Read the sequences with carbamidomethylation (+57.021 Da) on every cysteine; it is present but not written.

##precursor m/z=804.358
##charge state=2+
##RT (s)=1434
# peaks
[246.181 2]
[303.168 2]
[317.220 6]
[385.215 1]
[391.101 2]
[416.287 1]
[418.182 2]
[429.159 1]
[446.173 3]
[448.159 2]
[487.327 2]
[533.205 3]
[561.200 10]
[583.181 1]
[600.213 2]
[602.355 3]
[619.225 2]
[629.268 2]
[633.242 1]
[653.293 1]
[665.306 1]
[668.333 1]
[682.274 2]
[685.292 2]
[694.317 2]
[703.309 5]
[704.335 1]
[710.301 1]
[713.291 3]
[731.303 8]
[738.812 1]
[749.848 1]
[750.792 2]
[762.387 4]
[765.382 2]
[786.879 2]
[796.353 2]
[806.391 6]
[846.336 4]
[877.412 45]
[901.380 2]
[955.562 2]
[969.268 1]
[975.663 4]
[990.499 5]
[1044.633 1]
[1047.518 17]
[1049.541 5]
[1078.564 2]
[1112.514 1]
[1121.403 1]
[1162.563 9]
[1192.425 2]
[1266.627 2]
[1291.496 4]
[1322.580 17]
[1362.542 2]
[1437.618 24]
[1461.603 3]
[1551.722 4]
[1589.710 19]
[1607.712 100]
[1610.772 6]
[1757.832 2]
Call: GLDCDGIDCDAVAVK 0.99
Chemical formula: C64H106N18O26S2
Calculated mass: 1606.6967 Da
Bond coverage: 13 of 14
Measured neutral mass: 1606.701 Da
Stretches of unproven order: G1-L2
Assigned peaks: [(246.181, "y2"), (317.220, "y3"), (416.287, "y4"), (487.327, "y5"), (602.355, "y6"), (762.387, "y7"), (877.412, "y8"), (990.499, "y9"), (1047.518, "y10"), (1162.563, "y11"), (1322.580, "y12"), (1437.618, "y13"), (446.173, "b4"), (561.200, "b5"), (731.303, "b7"), (846.336, "b8"), (1121.403, "b10"), (1192.425, "b11"), (1291.496, "b12"), (1362.542, "b13"), (1461.603, "b14"), (710.301, "y13-H2O++"), (600.213, "b6-H2O"), (713.291, "b7-H2O"), (533.205, "a5"), (703.309, "a7"), (1607.712, "precursor")]

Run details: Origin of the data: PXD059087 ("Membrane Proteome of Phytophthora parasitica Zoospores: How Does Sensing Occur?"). The sample comes from Phytophthora nicotianae. Flagella and cell bodies separated, membrane proteins enriched (Mem-PER kit), SDS-PAGE gel bands trypsin-digested, C18 desalted; nanoElute C18 Aurora column, timsTOF Pro, positive DDA-PASEF, PEAKS label-free quantification. Conditions of this sample: material: zoospore flagella membrane fraction; time: zoospore stage; medium: V8 liquid medium, then 2% water agar for 7 days, zoospores released in water; extract: membrane-enriched (Mem-PER), SDS-PAGE gel band in-gel tryptic digest. Digestion was done with trypsin. Acquired on timsTOF Pro.